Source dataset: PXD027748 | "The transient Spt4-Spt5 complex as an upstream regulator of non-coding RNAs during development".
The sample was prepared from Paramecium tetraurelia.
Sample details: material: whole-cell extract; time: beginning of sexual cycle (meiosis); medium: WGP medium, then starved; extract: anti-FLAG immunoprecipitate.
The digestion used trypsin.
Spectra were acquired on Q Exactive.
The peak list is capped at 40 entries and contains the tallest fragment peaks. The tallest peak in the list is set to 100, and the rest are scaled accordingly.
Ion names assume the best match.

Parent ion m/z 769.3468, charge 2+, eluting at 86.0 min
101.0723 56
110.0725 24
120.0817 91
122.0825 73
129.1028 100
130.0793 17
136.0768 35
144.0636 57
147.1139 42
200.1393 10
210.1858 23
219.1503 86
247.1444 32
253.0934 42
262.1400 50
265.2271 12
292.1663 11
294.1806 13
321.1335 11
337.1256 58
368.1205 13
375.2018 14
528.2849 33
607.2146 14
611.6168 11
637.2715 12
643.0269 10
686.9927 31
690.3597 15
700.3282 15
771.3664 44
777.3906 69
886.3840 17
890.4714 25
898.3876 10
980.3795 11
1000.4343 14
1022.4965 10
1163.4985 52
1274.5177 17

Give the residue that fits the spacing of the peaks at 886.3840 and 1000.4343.
The separation is 114.0503, consistent with asparagine (N) at residue mass 114.0429.

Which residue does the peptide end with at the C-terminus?
The residue is lysine (K).

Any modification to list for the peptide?
Modifications to report: none.

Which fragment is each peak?
y(1) (147.1139), y(2) (294.1806), y(4) (528.2849), y(6) (700.3282), y(7) (771.3664), y(8) (886.3840), y(9) (1000.4343), y(10) (1163.4985), b(2) (247.1444), b(3) (375.2018), y(1)-H2O (129.1028), y(11)-H2O^2+ (637.2715), a(2) (219.1503), imm(Q) (101.0723), imm(F) (120.0817), imm(Y) (136.0768)

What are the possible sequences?
FVQYNDAGDSFFK, probability 0.90

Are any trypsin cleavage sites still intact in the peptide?
None.